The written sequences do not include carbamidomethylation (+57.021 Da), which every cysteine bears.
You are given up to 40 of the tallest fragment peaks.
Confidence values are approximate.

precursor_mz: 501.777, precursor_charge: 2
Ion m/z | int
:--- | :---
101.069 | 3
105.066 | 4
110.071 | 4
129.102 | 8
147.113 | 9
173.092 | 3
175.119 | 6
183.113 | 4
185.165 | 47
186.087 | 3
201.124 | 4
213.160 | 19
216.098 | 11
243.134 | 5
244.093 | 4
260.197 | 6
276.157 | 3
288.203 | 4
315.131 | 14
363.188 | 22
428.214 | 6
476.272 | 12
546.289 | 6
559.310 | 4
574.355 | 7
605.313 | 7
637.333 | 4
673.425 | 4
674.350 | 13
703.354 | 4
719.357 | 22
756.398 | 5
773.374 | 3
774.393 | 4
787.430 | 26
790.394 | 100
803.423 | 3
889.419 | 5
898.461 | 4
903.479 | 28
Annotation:
  147.113 y1 +K
  276.157 y2 +E
  363.188 y3 +S
  476.272 y4 +I
  605.313 y5 +E
  719.357 y6 +N
  790.394 y7 +A
  903.479 y8 +L
  213.160 b2 +VL
  129.102 y1-H2O
  773.374 y7-NH3
  185.165 a2
  183.113 internal IS-H2O
  186.087 internal AN
  201.124 internal IS
  216.098 internal NE-CO
  243.134 internal EI
  244.093 internal NE
  315.131 internal ANE
  428.214 internal LANE
Best match: VLANEISEK (prob. 0.99)
Mods: none; Chemical formula: C43H75N11O16; Monoisotopic mass: 1001.5393 Da; Cleavages seen: 8 of 8; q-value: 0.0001; Protein: AAA+ ATPase domain-containing protein (g.36594, A0A1B6F584); Neutral mass: 1001.539 Da; Order not shown by the fragments: none

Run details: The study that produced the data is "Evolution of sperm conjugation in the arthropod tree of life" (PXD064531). The sample: organism: Cuerna striata; material: spermatostyles (pooled from several males); extract: SDS-PAGE gel slice, in-gel tryptic digest; fraction: gel slice 2. Proteolysis: trypsin. Which instrument? Orbitrap Fusion Lumos.